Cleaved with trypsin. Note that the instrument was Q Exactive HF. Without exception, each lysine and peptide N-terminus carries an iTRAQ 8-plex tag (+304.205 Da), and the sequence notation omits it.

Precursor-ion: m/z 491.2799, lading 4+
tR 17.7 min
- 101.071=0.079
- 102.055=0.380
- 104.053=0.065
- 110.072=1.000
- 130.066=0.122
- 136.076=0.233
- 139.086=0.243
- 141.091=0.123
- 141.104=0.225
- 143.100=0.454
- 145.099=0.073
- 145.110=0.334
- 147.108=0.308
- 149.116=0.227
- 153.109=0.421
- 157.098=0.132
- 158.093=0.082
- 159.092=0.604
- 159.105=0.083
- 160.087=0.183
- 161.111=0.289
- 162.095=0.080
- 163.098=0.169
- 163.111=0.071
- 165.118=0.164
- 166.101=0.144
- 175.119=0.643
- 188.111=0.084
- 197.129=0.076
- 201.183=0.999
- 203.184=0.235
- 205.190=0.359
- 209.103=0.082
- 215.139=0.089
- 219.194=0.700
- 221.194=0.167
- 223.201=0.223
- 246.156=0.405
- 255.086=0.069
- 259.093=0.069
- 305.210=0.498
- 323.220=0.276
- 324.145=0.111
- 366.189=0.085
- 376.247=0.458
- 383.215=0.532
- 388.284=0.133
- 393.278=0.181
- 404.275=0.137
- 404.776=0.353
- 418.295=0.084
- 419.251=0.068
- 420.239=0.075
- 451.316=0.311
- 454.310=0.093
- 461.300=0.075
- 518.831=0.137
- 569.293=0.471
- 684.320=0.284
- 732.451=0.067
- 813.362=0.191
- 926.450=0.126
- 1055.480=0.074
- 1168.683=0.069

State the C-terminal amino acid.
Arginine, i.e. R.

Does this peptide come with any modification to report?
None to report.

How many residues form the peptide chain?
11 residues long.

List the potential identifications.
AKVELEDWHAR
Confidence in the match: 99%

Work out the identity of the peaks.
immonium H 110.072, y1 175.119, immonium W 159.092, y3 383.215, whole tag 305.210, y4 569.293, b1 376.247, y2 246.156, immonium E 102.055, b2++ 404.776, y5 684.320, y6 813.362, b4++ 518.831, y7 926.450, b3++ 454.310, y3-NH3 366.189, y1-NH3 158.093, y8 1055.480